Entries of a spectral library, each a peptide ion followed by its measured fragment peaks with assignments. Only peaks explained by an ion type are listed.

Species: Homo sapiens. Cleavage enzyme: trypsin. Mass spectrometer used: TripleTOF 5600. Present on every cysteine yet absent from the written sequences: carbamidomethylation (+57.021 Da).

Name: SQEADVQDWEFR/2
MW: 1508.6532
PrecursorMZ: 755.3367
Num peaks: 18
175.119 17 y1
199.070 26 b2-17
216.096 81 b2
316.115 19 int. EAD
322.189 48 y2
328.118 26 b3-17
345.134 15 b3
416.177 15 b4
451.233 21 y3
531.209 16 b5
637.303 64 y4
752.343 28 y5
880.408 71 y6
979.452 45 y7
1077.483 15 y8-17
1094.487 42 y8
1165.527 91 y9
1294.578 100 y10
Confidence: 99%